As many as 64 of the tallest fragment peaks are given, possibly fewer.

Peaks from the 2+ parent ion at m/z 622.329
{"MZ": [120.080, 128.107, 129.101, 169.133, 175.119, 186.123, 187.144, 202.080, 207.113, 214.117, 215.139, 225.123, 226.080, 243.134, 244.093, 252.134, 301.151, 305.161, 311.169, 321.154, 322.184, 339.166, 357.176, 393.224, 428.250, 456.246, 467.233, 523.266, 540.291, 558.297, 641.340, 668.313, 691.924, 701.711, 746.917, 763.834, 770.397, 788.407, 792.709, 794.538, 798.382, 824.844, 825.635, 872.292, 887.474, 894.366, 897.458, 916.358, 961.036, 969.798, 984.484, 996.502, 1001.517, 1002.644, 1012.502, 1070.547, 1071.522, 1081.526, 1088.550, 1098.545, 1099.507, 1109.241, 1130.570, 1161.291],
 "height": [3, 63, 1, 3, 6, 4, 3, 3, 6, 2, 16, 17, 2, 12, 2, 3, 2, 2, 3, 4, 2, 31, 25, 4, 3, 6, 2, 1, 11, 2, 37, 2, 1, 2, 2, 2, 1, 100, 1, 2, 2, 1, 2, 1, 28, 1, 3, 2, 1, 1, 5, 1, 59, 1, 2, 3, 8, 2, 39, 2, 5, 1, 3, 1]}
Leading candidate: [+42.0106]-ISNVFTFAFR
How sure: 99%
Modified residues: acetylation on the N-terminus; Share of listed intensity explained: 86%; Bonds covered: 9 of 9; Source protein: Lactoperoxidase (LPO, P22079); Position in protein: 456-465; Taxon: Homo sapiens; Order not shown by the fragments: none
Annotation:
m/z 120.080: F immonium
m/z 128.107: a1
m/z 175.119: y1
m/z 186.123: internal-NV-28
m/z 202.080: internal-SN
m/z 214.117: internal-NV
m/z 215.139: a2
m/z 225.123: b2-18
m/z 243.134: b2
m/z 301.151: internal-SNV
m/z 305.161: y2-17
m/z 322.184: y2
m/z 339.166: b3-18
m/z 357.176: b3
m/z 393.224: y3
m/z 428.250: a4
m/z 456.246: b4
m/z 523.266: y4-17
m/z 540.291: y4
m/z 641.340: y5
m/z 770.397: y6-18
m/z 788.407: y6
m/z 887.474: y7
m/z 984.484: y8-17
m/z 1001.517: y8
m/z 1070.547: y9-18
m/z 1071.522: y9-17
m/z 1088.550: y9

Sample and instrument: Organism: Homo sapiens. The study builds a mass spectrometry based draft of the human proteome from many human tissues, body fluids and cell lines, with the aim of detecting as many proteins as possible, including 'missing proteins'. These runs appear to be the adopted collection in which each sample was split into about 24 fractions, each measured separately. The protein sample was treated with trypsin for digestion. Dissociation method: HCD.